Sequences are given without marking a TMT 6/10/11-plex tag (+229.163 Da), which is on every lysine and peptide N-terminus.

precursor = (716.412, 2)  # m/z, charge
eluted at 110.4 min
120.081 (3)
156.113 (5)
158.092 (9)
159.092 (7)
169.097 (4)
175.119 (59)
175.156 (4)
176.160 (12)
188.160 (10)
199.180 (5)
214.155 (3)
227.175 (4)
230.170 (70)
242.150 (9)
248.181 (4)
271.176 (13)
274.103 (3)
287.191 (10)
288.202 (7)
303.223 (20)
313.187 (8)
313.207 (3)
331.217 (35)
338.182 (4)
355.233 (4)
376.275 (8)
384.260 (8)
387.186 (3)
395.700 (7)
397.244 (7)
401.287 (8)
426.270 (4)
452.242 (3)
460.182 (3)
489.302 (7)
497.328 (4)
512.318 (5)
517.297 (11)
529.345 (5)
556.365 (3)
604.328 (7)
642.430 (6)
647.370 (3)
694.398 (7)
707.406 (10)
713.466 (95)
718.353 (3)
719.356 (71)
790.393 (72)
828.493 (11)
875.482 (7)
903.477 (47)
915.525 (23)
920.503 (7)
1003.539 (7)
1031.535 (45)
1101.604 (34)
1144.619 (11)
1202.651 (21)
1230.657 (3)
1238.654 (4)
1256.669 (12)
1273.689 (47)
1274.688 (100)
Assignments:
175.119	y1+
288.202	y2+
401.287	y3+
529.345	y4+
642.430	y5+
713.466	y6+
828.493	y7+
915.525	y8+
1101.604	y9+
331.217	b1+
517.297	b2+
604.328	b3+
719.356	b4+
790.393	b5+
903.477	b6+
1031.535	b7+
1144.619	b8+
158.092	y1-NH3+
271.176	y2-NH3+
384.260	y3-NH3+
512.318	y4-NH3+
313.207	y5-NH3++
303.223	a1+
489.302	a2+
875.482	a6+
1003.539	a7+
707.406	prec-H2O++
199.180	int LL-CO
214.155	int LQ-CO
227.175	int LL
242.150	int LQ
274.103	int SDA
313.187	int ALQ
355.233	int LQL
387.186	int SDAL
426.270	int ALQL
460.182	int WSDA
159.092	Imm-W
230.170	tag ion
First choice: TWSDALQLLR
Conf.: 0.99
Next best: nothing close
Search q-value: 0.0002
Source protein: Activity-regulated cytoskeleton associated protein 2 (Arc2, Q7JV70)
Position in protein: 94-103
Species: Drosophila melanogaster
Precursor neutral mass: 1430.809 Da
Stretches of unproven order: none

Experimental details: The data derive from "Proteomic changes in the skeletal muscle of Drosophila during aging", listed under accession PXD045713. This one is from Drosophila melanogaster. Recorded for this sample: run type: fraction series; strain: w1118; material: thorax (skeletal muscle), male; mixed conditions: age 1 week and 8 weeks; fraction: 9. Protein digestion was performed with trypsin. The spectra come from Orbitrap Fusion, and fragmentation was by HCD.